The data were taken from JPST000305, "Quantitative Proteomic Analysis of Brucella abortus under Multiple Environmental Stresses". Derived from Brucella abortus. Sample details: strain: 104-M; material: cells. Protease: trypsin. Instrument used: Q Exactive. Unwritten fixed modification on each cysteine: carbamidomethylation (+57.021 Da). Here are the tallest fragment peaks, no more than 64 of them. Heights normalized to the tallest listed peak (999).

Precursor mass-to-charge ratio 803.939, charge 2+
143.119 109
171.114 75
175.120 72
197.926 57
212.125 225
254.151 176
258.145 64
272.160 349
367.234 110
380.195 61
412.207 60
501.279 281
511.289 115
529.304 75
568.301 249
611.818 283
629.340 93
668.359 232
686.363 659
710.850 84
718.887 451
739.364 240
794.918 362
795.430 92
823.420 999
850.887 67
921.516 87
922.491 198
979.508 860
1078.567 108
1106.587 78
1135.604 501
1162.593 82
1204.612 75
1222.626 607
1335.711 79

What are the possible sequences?
AVTLSGVGVHGGAPASAR
Chance of being right: 0.99

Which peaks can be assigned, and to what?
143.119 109 a2
171.114 75 b2
175.120 72 y1
197.926 57 unknown
212.125 225 unknown
254.151 176 b3-H2O
258.145 64 int LSG
272.160 349 b3
367.234 110 b4-H2O
380.195 61 unknown
412.207 60 y9 2+
501.279 281 y5
511.289 115 b6-H2O
529.304 75 b6
568.301 249 y13 2+
611.818 283 y14 2+
629.340 93 y7
668.359 232 y15 2+
686.363 659 y8
710.850 84 unknown
718.887 451 y16 2+
739.364 240 unknown
794.918 362 p-H2O 2+
795.430 92 p-NH3 2+
823.420 999 y9
850.887 67 unknown
921.516 87 b10
922.491 198 y10
979.508 860 y11
1078.567 108 y12
1106.587 78 b13
1135.604 501 y13
1162.593 82 unknown
1204.612 75 y14-H2O
1222.626 607 y14
1335.711 79 y15

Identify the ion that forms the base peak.
The ion at m/z 823.420 is y9, corresponding to the last 9 residues (HGGAPASAR), charge 1+.

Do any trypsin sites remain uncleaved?
No.

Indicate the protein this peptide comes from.
UDP-3-O-acyl-N-acetylglucosamine deacetylase (lpxC, Q57C85), residues 11 to 28.